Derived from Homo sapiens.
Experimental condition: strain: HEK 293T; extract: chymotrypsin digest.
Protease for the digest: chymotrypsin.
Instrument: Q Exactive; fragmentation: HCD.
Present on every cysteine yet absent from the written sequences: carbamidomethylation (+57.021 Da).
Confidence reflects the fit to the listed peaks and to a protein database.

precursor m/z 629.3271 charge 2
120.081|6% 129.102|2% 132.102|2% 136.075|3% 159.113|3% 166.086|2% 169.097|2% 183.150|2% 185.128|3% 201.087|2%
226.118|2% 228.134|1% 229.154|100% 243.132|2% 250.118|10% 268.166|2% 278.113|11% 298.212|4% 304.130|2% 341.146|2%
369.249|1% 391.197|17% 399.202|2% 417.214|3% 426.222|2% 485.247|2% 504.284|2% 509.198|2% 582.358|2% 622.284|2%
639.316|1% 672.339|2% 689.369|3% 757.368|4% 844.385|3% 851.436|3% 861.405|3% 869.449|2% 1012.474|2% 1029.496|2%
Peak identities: 132.102 (y1 +L), 229.154 (y2 +P), 278.113 (b2 +NY), 391.197 (b3 +I), 504.284 (b4 +L), 689.369 (b6 +NA), 861.405 (b8 +DG), 1029.496 (b10 +PA), 672.339 (b6-NH3), 844.385 (b8-NH3), 1012.474 (b10-NH3), 250.118 (a2), 169.097 (PA internal), 226.118 (GPA internal), 228.134 (LN internal), 341.146 (ADGP internal), 136.075 (imm Y)
Suggested sequence: NYILNADGPAPL
Est. probability: 99%
Also possible: none in contention
PTMs: none; Chemical formula: C57H88N14O18; Theoretical neutral mass: 1256.6401 Da; Precursor error: -0.4 ppm; Explained intensity: 74%; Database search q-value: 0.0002; From protein: Eukaryotic translation initiation factor 3 subunit L (EIF3L, Q9Y262); Location: 165-176